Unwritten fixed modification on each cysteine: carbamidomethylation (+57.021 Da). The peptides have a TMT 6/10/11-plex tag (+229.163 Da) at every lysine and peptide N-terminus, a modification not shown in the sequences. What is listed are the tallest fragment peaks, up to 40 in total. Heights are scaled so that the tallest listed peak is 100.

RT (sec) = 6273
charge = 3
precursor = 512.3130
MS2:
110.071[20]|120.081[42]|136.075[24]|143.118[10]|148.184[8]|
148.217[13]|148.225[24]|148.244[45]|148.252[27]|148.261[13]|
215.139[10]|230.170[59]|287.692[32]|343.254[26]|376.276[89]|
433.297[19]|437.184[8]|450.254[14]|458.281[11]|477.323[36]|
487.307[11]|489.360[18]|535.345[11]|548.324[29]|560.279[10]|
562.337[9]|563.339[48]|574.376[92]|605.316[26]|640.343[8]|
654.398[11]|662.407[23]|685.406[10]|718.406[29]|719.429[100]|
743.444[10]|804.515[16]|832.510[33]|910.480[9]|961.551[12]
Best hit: YGIVGLEPTK (99%)
Modified residues: only the fixed ones
Elemental formula: C66[13C]8H121N13[15N]2O19
Calculated mass: 1533.9172 Da
Precursor mass error: -0.0 ppm
Matched intensity: 57%
Cleavages seen: 8 of 9
Protein: B30.2/SPRY domain-containing protein (SPRYD4, A0ABI7XBX6)
Protein's organism: Felis catus
Precursor neutral mass: 1533.917 Da
Order not shown by the fragments: Y1-G2
Peak annotations:
136.075 immonium Y
230.170 intact tag
287.692 y3(2+)
376.276 y1
450.254 b2
477.323 y2
535.345 a3
563.339 b3
574.376 y3
662.407 b4
685.406 y4-18
719.429 b5
804.515 a6
832.510 b6
961.551 b7

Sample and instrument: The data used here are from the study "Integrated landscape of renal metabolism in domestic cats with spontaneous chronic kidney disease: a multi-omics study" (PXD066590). Species sampled: Felis catus. Experimental condition: material: kidney medulla. Protease: trypsin. Acquisition instrument: Orbitrap Fusion Lumos.